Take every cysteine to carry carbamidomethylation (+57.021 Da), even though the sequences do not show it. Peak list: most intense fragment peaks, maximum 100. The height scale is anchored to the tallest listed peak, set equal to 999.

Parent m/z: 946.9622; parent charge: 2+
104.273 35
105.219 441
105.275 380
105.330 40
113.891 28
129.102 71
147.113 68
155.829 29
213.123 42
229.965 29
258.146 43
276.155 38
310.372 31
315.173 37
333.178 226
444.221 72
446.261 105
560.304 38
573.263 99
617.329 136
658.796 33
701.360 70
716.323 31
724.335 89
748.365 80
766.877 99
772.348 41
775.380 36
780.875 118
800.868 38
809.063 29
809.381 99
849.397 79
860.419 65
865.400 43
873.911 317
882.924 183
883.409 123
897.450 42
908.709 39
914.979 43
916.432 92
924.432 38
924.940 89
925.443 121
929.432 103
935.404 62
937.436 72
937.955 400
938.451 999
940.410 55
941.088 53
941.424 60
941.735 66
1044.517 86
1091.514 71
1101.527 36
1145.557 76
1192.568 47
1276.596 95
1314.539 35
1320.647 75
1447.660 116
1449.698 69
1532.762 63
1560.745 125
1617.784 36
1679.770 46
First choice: GRTEEKTNQTMGNIGEK - 99%
Mods: none | Formula: C75H129N25O30S | Error: +2.1 ppm | Share of listed intensity explained: 59% | Bonds covered: 14 of 16 | Observed mass: 1891.910 Da
Identified fragments: 129.102: y1-H2O, 147.113: y1, 258.146: y2-H2O, 276.155: y2, 315.173: b3, 333.178: y3, 444.221: b4, 446.261: y4, 560.304: y5, 573.263: b5, 617.329: y6, 658.796: b12-NH3++, 701.360: b6, 724.335: b13++, 748.365: y7, 780.875: b14++, 800.868: b15-NH3++, 809.381: b15++, 865.400: b16-NH3++, 873.911: b16++, 937.955: parent-H2O++, 938.451: parent-NH3++, 1044.517: b9, 1091.514: y10, 1145.557: b10, 1192.568: y11, 1276.596: b11, 1320.647: y12, 1447.660: b13, 1449.698: y13, 1560.745: b14, 1617.784: b15, 1679.770: y15

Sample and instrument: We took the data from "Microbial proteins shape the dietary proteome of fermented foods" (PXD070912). Digestion protease: trypsin. Instrument = Orbitrap Exploris 480; fragmentation = HCD.